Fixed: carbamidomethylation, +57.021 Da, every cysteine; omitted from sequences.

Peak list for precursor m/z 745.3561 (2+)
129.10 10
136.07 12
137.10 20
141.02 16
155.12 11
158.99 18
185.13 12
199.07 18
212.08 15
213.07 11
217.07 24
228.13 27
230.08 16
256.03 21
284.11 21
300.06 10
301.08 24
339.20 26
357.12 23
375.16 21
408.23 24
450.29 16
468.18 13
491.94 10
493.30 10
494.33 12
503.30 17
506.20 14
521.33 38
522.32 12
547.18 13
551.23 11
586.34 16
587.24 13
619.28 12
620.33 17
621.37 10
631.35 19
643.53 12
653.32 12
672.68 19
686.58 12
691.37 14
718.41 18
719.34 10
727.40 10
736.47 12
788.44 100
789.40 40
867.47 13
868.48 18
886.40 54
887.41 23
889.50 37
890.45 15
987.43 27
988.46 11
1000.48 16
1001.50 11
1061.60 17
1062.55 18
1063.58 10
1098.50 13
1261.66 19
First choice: GTDTQTPAVLS[+79.9663]PSK[+8.0142] (confidence 95%) / GTDTQTPAVLSPS[+79.9663]K[+8.0142] (confidence 5%)
The fragments leave the site open.
Chemical formula: C53[13C]6H101N14[15N]2O26P | Precursor error: +1.6 ppm | Backbone bonds with an ion: 10 of 13 | Measured neutral mass: 1488.698 Da | Stretches of unproven order: G1-T2, D3-T4, P12-S13
Peak annotations (best match):
y1 +K[+8.0142]	155.12
y3 +PS	339.20
y4 +S[+79.9663]	506.20
y5 +L	619.28
y6 +V	718.41
y7 +A	789.40
y8 +P	886.40
y9 +T	987.43
y9(2+)	494.33
b2 +GT	158.99
b4 +DT	375.16
b5 +Q	503.30
y1-H2O	137.10
y4-H3PO4	408.23
y5-H3PO4	521.33
y6-H3PO4	620.33
y7-H3PO4	691.37
y8-H3PO4	788.44
y8-H2O	868.48
y9-H3PO4	889.50
y10-NH3	1098.50
b2-H2O	141.02
b3-H2O	256.03
b4-H2O	357.12
p-H2O(2+)	736.47
y5-H3PO4 isotope	522.32
y6 isotope	719.34
y8 isotope	887.41
y9-H3PO4 isotope	890.45
y9 isotope	988.46

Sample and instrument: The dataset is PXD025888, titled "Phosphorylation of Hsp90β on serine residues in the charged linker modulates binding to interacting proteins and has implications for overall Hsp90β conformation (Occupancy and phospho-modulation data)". The sample under study is from Homo sapiens. The instrument was Orbitrap Fusion. Fragments were measured at unit resolution, so match them within 0.5 m/z.